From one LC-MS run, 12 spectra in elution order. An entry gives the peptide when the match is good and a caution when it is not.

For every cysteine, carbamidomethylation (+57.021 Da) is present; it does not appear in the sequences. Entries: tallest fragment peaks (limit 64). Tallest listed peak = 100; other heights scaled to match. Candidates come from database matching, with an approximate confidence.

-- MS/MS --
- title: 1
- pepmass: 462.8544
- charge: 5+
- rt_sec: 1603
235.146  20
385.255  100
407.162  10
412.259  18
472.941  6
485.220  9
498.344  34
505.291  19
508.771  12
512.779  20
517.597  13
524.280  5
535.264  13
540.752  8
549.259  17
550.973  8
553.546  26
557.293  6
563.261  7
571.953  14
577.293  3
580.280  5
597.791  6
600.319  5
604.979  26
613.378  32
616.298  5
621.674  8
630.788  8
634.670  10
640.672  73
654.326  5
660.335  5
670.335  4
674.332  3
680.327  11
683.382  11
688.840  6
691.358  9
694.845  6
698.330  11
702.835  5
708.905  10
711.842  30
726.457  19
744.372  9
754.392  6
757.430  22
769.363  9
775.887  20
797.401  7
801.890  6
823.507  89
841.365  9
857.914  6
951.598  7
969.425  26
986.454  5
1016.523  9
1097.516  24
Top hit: VYKGPDHPHEAQKPLDLPIR
Probability: 99%
Bonds covered: 13 of 19
Measured neutral mass: 2309.236 Da
Annotation:
| m/z | ion |
|---|---|
| 385.26 | y3 |
| 823.51 | y7 |
| 640.67 | y17+++ |
| 498.34 | y4 |
| 613.38 | y5 |
| 604.98 | b16+++ |
| 757.43 | y13++ |
| 235.15 | a2 |
| 726.46 | y6 |
| 505.29 | y13+++ |
| 412.26 | y7++ |
| 680.33 | b12++ |
| 683.38 | y18+++ |
| 708.91 | y12++ |
| 691.36 | internal PHEAQK |
| 744.37 | b13++ |
| 621.67 | y16+++ |
| 550.97 | y14+++ |
| 563.26 | internal PHEAQ |
| 797.40 | b7 |
| 951.60 | y8 |
| 472.94 | y12+++ |
| 660.34 | b6 |
| 616.30 | b11++ |

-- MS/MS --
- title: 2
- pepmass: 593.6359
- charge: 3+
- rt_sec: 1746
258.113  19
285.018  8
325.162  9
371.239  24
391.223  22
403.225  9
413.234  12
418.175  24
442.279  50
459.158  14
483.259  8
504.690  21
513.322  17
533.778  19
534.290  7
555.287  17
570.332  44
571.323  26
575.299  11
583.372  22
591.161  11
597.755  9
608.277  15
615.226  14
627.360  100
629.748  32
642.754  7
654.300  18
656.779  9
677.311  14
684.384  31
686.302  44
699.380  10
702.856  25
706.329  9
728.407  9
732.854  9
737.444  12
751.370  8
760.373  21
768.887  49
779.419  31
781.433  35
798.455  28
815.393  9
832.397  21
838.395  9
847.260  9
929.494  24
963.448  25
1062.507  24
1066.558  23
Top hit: ELDQNIHMVQAPGAQK
Probability: 90%
Bonds covered: 6 of 15
Measured neutral mass: 1777.886 Da
Annotation:
| m/z | ion |
|---|---|
| 768.89 | y14++ |
| 781.43 | y8-NH3 |
| 798.46 | y8 |
| 571.32 | y6 |
| 702.86 | y13-NH3++ |
| 963.45 | b8-H2O |
| 929.49 | y9 |
| 1062.51 | b9-H2O |
| 1066.56 | y10 |
| 832.40 | b7-H2O |
| 760.37 | y14-NH3++ |
| 533.78 | y10++ |
| 699.38 | y7 |
| 483.26 | y5-NH3 |

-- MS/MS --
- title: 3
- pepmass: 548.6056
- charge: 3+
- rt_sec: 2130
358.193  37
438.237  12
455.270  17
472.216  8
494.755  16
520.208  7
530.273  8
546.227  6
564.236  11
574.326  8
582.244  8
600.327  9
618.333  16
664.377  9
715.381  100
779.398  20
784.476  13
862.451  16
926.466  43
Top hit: STYETVTFPYNPPK
Probability: 90%
Bonds covered: 5 of 13
Measured neutral mass: 1642.795 Da
Annotation:
| m/z | ion |
|---|---|
| 715.38 | y6 |
| 358.19 | y6++ |
| 455.27 | y4 |
| 618.33 | y5 |
| 862.45 | y7 |
| 438.24 | y4-NH3 |
| 564.24 | b5-H2O |
| 582.24 | b5 |

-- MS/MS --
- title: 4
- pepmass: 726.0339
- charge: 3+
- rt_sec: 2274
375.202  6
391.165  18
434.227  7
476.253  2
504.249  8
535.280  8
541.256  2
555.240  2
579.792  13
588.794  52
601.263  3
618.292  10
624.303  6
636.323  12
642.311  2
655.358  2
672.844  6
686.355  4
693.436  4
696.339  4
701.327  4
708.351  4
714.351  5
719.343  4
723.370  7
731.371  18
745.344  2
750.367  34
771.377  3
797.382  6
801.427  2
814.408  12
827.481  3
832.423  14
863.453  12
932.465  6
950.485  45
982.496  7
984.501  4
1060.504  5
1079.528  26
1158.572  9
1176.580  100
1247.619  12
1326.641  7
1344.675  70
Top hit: DQFINLTPAPESINTTSAEK
Probability: 99%
Bonds covered: 14 of 19
Measured neutral mass: 2175.080 Da
Annotation:
| m/z | ion |
|---|---|
| 1176.58 | y11 |
| 1344.68 | y13 |
| 588.79 | y11++ |
| 950.49 | y9 |
| 750.37 | y7 |
| 1079.53 | y10 |
| 391.17 | b3 |
| 731.37 | b6 |
| 832.42 | b7 |
| 579.79 | y11-H2O++ |
| 636.32 | y6 |
| 814.41 | b7-H2O |
| 863.45 | y8 |
| 1247.62 | y12 |
| 618.29 | b5 |
| 1158.57 | y11-H2O |
| 504.25 | b4 |
| 535.28 | y5 |
| 434.23 | y4 |
| 723.37 | y14++ |
| 982.50 | b9-H2O |
| 672.84 | y13++ |
| 714.35 | b6-NH3 |
| 601.26 | b5-NH3 |
| 642.31 | internal PESINT |
| 476.25 | a4 |

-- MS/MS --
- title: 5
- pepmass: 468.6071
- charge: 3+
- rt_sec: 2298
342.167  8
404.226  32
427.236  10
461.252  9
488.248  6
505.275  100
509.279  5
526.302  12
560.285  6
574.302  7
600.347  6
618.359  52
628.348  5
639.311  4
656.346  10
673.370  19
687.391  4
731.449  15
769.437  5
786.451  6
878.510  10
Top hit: VNQAIFLLTTGAR
Probability: 45%
Not ruled out: VNQAIFLITTGAR (45%)
Measured neutral mass: 1402.799 Da
Annotation, taking the likeliest candidate:
| m/z | ion |
|---|---|
| 505.28 | y5 |
| 618.36 | y6 |
| 404.23 | y4 |
| 673.37 | b6 |
| 731.45 | y7 |
| 526.30 | b5 |
| 656.35 | b6-NH3 |
| 878.51 | y8 |
| 600.35 | y6-H2O |
| 488.25 | y5-NH3 |
| 786.45 | b7 |
| 509.28 | b5-NH3 |
| 769.44 | b7-NH3 |

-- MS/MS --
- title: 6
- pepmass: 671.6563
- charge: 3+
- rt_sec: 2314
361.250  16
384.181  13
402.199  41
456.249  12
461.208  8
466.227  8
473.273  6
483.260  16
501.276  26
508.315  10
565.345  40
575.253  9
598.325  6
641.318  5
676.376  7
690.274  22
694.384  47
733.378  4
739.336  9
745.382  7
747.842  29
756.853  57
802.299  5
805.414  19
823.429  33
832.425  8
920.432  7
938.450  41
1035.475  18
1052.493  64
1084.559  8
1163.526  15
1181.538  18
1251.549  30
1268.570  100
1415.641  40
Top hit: SSVQVPFSENDEEGFLTK
Probability: 99%
Bonds covered: 12 of 17
Measured neutral mass: 2011.947 Da
Annotation:
| m/z | ion |
|---|---|
| 1268.57 | y11 |
| 1052.49 | y9 |
| 756.85 | y13++ |
| 694.38 | y6 |
| 938.45 | y8 |
| 402.20 | b4 |
| 1415.64 | y12 |
| 565.35 | y5 |
| 823.43 | y7 |
| 1251.55 | y11-NH3 |
| 747.84 | y13-H2O++ |
| 501.28 | b5 |
| 690.27 | internal PFSEND |
| 805.41 | y7-H2O |
| 1181.54 | y10 |
| 1035.48 | y9-NH3 |
| 483.26 | b5-H2O |
| 361.25 | y3 |
| 1163.53 | y10-H2O |
| 384.18 | b4-H2O |
| 508.32 | y4 |
| 575.25 | internal PFSEN |
| 461.21 | y8-NH3++ |
| 832.43 | b8 |
| 920.43 | y8-H2O |
| 745.38 | b7 |
| 676.38 | y6-H2O |
| 473.27 | a5 |
| 598.33 | b6 |

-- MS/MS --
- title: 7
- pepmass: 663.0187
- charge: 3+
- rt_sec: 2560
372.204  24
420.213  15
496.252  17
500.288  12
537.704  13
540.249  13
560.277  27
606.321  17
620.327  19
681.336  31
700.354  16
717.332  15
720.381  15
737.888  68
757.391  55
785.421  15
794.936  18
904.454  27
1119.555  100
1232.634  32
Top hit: WGGVLLELSQFHSISDAK
Probability: 90%
Bonds covered: 8 of 17
Measured neutral mass: 1986.034 Da
Annotation:
| m/z | ion |
|---|---|
| 1119.56 | y10 |
| 737.89 | y13++ |
| 757.39 | y7 |
| 1232.63 | y11 |
| 681.34 | y12++ |
| 904.45 | y8 |
| 560.28 | y10++ |
| 620.33 | y6 |
| 420.21 | y4 |
| 785.42 | y14-H2O++ |

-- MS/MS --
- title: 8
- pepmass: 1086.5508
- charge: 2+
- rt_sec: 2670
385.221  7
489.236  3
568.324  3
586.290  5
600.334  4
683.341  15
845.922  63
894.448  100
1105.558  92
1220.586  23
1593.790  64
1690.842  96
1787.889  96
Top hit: TPVSPPPYIDPYALLEDER
Probability: 90%
Bonds covered: 5 of 18
Measured neutral mass: 2171.087 Da
Annotation:
| m/z | ion |
|---|---|
| 894.45 | y15++ |
| 1787.89 | y15 |
| 1690.84 | y14 |
| 1105.56 | y9 |
| 1593.79 | y13 |
| 845.92 | y14++ |
| 1220.59 | y10 |
| 683.34 | internal PPPYID |
| 586.29 | internal PPYID |
| 489.24 | internal PYID |

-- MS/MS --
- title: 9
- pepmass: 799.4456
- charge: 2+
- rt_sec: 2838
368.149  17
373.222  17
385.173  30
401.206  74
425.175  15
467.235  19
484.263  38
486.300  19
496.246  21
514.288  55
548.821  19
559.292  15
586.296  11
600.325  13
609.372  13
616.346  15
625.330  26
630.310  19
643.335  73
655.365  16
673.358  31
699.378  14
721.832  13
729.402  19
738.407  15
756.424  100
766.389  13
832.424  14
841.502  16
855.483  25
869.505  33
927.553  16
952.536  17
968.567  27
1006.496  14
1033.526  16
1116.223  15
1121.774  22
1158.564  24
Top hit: ITGEILEIVAGANAQV
Probability: 90%
Bonds covered: 6 of 15
Measured neutral mass: 1596.877 Da
Annotation:
| m/z | ion |
|---|---|
| 756.42 | b7 |
| 401.21 | b4 |
| 514.29 | b5 |
| 869.51 | b8 |
| 968.57 | b9 |
| 729.40 | y8 |
| 630.31 | y7 |
| 559.29 | y6 |
| 738.41 | b7-H2O |
| 609.37 | b6-H2O |

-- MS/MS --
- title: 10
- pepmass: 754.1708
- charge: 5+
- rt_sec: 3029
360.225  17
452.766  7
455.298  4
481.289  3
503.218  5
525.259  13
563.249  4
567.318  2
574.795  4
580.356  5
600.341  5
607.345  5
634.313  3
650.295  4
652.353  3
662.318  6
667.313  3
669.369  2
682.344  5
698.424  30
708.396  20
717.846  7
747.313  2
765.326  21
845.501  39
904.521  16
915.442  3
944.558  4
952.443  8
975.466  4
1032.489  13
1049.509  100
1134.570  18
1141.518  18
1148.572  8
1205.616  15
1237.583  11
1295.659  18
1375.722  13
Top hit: INGLDGVGEGNDLYPGGQYFDPLGLADDPVTFAELK
Probability: 60%
Not ruled out: anything else (40%)
Measured neutral mass: 3765.818 Da
Annotation:
| m/z | ion |
|---|---|
| 708.40 | y6 |
| 1134.57 | y10 |
| 1141.52 | b12 |
| 904.52 | y8 |
| 1205.62 | y11 |
| 1375.72 | y13 |
| 1237.58 | b13-NH3 |
| 452.77 | y8++ |
| 607.35 | y5 |
| 650.30 | internal PGGQYF |
| 567.32 | internal PLGLAD |
| 669.37 | b7 |

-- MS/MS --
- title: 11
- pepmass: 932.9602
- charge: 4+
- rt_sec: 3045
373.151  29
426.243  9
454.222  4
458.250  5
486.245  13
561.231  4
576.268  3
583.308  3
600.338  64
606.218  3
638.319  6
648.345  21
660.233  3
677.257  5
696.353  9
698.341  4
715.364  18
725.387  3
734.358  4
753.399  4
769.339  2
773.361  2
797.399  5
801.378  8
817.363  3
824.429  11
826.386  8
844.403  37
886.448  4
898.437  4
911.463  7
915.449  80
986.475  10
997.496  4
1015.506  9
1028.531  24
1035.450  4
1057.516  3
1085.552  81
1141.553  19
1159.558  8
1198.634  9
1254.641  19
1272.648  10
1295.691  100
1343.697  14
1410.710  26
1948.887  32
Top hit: GEWLPGLASPDYLTGSLAGDNGFDPLGLAEDPENLK
Probability: 90%
Bonds covered: 14 of 35
Measured neutral mass: 3727.812 Da
Annotation:
| m/z | ion |
|---|---|
| 1295.69 | y12 |
| 1085.55 | y10 |
| 915.45 | y8 |
| 600.34 | y5 |
| 844.40 | y7 |
| 373.15 | b3 |
| 1410.71 | y13 |
| 1028.53 | y9 |
| 648.35 | y12++ |
| 715.36 | y6 |
| 824.43 | b8 |
| 986.48 | y19++ |
| 1198.63 | y11 |
| 826.39 | y7-H2O |
| 911.46 | b9 |
| 753.40 | b7 |
| 698.34 | y6-NH3 |
| 583.31 | y5-NH3 |

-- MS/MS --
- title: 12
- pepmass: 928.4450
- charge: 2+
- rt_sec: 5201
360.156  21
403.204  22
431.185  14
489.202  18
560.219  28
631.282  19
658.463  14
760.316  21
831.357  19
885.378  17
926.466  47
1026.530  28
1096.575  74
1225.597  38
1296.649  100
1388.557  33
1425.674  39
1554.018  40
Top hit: APDFEAEAVFDQEFIK
Probability: 90%
Bonds covered: 6 of 15
Measured neutral mass: 1854.875 Da
Annotation:
| m/z | ion |
|---|---|
| 1296.65 | y11 |
| 1096.58 | y9 |
| 926.47 | y7 |
| 1425.67 | y12 |
| 1225.60 | y10 |
| 760.32 | b7 |
| 360.16 | internal PDF |
| 831.36 | b8 |
| 631.28 | b6 |
| 489.20 | internal PDFE |
| 431.19 | b4 |

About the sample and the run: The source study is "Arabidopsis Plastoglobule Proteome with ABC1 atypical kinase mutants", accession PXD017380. Source organism: Arabidopsis thaliana. The sample: strain: Col-0; time: 2.5 weeks growth; medium: soil, 16 hour photoperiod. Protease used: trypsin. Recorded on Q Exactive.